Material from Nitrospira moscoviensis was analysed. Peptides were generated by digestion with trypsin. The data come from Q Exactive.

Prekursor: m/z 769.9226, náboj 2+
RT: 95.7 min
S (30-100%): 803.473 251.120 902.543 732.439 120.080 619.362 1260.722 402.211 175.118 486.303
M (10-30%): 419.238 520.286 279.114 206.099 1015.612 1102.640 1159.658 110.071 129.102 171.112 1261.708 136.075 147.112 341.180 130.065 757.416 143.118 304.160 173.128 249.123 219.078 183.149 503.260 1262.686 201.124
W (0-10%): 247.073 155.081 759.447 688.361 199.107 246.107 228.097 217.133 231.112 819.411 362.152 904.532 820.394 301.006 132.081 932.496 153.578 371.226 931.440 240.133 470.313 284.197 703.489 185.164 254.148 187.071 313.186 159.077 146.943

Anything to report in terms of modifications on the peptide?
No, none.

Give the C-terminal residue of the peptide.
R, arginine.

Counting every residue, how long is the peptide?
Residue count: 14.

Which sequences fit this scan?
* MFTGSLVAIVTPFR [0.99]

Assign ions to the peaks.
120.080 [imm(F)], 143.118 [internal VA-CO], 159.077 [internal TG], 171.112 [internal VA], 173.128 [internal SL-CO], 175.118 [y1], 199.107 [internal TP], 201.124 [internal SL], 228.097 [internal TGS-H2O], 231.112 [internal FT-H2O], 246.107 [internal TGS], 249.123 [internal FT], 251.120 [a2], 279.114 [b2], 284.197 [internal LVA], 362.152 [b3-H2O], 371.226 [internal SLVA], 402.211 [y3-NH3], 419.238 [y3], 503.260 [y4-NH3], 520.286 [y4], 619.362 [y5], 732.439 [y6], 803.473 [y7], 902.543 [y8], 1015.612 [y9], 1102.640 [y10], 1159.658 [y11], 1260.722 [y12]

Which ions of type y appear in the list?
y1, y3, y4, y5, y6, y7, y8, y9, y10, y11 and y12.

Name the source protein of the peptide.
4-hydroxy-tetrahydrodipicolinate synthase (dapA, A0A0K2G8B5), residues 1 to 14.